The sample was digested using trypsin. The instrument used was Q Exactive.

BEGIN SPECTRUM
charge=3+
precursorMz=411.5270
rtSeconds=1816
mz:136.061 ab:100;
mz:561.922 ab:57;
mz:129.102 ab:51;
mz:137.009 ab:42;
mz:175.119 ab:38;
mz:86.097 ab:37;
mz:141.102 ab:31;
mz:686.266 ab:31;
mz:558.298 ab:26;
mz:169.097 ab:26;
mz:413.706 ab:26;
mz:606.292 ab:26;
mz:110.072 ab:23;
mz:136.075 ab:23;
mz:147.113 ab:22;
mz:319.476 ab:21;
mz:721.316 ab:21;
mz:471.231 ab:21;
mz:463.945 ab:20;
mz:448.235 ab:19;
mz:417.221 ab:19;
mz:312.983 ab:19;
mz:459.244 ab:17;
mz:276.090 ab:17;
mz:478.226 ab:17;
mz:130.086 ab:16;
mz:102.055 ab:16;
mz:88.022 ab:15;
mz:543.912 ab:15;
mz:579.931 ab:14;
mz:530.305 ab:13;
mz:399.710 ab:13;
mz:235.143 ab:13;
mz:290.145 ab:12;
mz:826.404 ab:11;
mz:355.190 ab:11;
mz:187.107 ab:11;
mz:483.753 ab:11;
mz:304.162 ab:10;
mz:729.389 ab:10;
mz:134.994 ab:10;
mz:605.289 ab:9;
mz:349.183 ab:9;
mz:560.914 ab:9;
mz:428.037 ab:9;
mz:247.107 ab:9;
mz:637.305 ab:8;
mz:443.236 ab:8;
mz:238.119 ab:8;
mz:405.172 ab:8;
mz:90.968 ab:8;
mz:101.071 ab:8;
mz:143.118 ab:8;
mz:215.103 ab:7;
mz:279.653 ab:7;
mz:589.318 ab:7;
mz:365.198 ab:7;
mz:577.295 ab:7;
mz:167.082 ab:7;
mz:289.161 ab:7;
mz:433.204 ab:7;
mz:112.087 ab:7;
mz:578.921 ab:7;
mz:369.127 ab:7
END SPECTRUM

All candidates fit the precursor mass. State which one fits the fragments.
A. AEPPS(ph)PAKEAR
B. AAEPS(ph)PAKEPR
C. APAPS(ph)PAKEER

APAPS(ph)PAKEER, option C. b and y ions matched: 1 for A, 1 for B and 6 for C.

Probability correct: 0.99
Fragment annotation: 175.119 (y1+), 141.102 (a2+), 169.097 (b2+), 448.235 (y8-H3PO4++), 102.055 (imm E), 399.710 (y7-H3PO4++), 483.753 (y9-H3PO4++), 304.162 (y2+), 729.389 (y6+), 365.198 (y6++), 433.204 (y3+), 112.087 (imm R-NH3)